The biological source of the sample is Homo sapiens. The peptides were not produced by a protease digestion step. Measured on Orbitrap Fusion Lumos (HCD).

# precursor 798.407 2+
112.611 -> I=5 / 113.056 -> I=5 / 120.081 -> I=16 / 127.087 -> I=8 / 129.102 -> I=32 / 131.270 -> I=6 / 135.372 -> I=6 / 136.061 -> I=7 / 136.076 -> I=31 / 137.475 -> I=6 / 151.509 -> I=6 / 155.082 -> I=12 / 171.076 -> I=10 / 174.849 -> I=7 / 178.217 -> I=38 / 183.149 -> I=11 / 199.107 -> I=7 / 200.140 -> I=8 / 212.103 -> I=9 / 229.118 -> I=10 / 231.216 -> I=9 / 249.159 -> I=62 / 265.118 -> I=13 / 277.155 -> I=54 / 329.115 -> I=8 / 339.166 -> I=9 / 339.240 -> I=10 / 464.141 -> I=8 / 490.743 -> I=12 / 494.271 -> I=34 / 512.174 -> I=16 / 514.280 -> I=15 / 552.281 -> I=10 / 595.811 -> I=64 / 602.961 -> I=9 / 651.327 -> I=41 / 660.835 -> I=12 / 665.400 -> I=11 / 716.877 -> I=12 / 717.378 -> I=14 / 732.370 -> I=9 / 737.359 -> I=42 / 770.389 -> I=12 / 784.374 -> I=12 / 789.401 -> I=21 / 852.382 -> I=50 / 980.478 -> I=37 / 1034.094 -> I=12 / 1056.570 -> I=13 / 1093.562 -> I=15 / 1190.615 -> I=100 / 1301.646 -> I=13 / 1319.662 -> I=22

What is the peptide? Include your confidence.
YLEPLKDAGDGVRY 99%

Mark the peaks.
Y immonium (136.08), a2+ (249.16), b2+ (277.16), internal PLK (339.24), y9++ (490.74), y4+ (494.27), y11++ (595.81), y12-H2O++ (651.33), y13++ (716.88), y13++ M+1 (717.38), y7+ (737.36), p-H2O++ (789.40), y8+ (852.38), y9+ (980.48), y10+ (1093.56), y11+ (1190.62), y12-H2O+ (1301.65), y12+ (1319.66)

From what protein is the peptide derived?
Protrudin (ZFYVE27, Q5T4F4), residues 50 to 63.

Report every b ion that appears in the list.
b2.

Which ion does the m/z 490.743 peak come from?
The annotation at m/z 490.743 is y9++, which stands for the last 9 residues (KDAGDGVRY), charge 2+.